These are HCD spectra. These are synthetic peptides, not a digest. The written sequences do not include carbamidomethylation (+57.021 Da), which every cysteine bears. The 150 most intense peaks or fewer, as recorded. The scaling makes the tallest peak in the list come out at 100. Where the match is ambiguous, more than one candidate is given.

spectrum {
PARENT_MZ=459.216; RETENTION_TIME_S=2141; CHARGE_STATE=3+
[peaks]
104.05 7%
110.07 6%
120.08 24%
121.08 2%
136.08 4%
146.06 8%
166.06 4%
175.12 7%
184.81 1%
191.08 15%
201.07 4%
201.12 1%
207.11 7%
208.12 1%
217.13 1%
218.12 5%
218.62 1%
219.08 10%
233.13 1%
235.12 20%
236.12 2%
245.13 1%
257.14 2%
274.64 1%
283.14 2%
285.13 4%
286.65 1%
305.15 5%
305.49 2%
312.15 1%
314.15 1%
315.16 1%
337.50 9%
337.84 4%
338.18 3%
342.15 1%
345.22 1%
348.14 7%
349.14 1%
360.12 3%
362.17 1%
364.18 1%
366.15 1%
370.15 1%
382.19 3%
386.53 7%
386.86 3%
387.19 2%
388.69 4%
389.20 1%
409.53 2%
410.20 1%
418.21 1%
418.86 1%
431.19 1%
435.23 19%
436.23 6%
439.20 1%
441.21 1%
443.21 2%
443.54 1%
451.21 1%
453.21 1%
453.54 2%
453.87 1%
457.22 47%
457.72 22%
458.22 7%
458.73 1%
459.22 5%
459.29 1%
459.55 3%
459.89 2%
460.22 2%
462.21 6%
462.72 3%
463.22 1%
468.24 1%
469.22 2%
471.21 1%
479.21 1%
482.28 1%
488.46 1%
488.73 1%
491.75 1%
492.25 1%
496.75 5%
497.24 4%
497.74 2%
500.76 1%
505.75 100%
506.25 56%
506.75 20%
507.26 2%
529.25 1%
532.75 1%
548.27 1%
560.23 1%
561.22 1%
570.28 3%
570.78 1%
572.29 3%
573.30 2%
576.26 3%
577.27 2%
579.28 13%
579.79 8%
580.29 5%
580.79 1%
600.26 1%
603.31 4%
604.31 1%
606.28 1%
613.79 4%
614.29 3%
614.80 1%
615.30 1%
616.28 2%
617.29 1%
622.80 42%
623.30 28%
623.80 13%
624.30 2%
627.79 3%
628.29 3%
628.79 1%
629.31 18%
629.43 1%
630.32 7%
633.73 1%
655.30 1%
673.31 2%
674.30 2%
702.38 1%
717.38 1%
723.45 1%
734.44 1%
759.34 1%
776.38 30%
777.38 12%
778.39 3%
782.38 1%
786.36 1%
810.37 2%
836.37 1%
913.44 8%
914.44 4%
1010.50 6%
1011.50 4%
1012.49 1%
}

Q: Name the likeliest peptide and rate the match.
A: MSFPHFGHPYR, probability 0.99

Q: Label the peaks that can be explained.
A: 104.05 imm(M), 110.07 imm(H), 120.08 imm(F), 121.08 imm(F) isotope, 136.08 imm(Y), 175.12 y1, 191.08 a2, 201.07 b2-H2O, 217.13 internal FP-CO, 218.12 y3++, 218.62 y3++ isotope, 219.08 b2, 235.12 internal PH, 236.12 internal PH isotope, 245.13 internal FP, 257.14 internal HF-CO, 285.13 internal HF, 286.65 y4++, 315.16 y5++, 337.50 y8+++, 337.84 y8+++ isotope, 348.14 b3-H2O, 349.14 b3-H2O isotope, 366.15 b3, 382.19 internal FPH, 386.53 y9+++, 386.86 y9+++ isotope, 387.19 y9+++ 2nd isotope, 388.69 y6++, 389.20 y6++ isotope, 418.21 y3-NH3, 435.23 y3, 436.23 y3 isotope, 439.20 internal PHFG, 453.21 prec-H2O+++, 453.54 prec-NH3+++, 453.87 prec-NH3+++ isotope, 457.22 y7++, 457.72 y7++ isotope, 458.22 y7++ 2nd isotope, 458.73 y7++ 3rd isotope, 459.22 prec+++, 459.55 prec+++ isotope, 469.22 internal SFPH, 471.21 b8++, 479.21 internal HFGH, 505.75 y8++, 506.25 y8++ isotope, 506.75 y8++ 2nd isotope, 507.26 y8++ 3rd isotope, 529.25 internal FPHF, 572.29 y4, 573.30 y4 isotope, 576.26 internal PHFGH, 577.27 internal PHFGH isotope, 579.28 y9++, 579.79 y9++ isotope, 580.29 y9++ 2nd isotope, 580.79 y9++ 3rd isotope, 600.26 b5, 613.79 y10-H2O++, 614.29 y10-H2O++ isotope, 614.80 y10-H2O++ 2nd isotope, 615.30 y10-H2O++ 3rd isotope, 622.80 y10++, 623.30 y10++ isotope, 623.80 y10++ 2nd isotope, 624.30 y10++ 3rd isotope, 629.31 y5, 630.32 y5 isotope, 776.38 y6, 777.38 y6 isotope, 778.39 y6 2nd isotope, 913.44 y7, 914.44 y7 isotope, 1010.50 y8, 1011.50 y8 isotope, 1012.49 y8 2nd isotope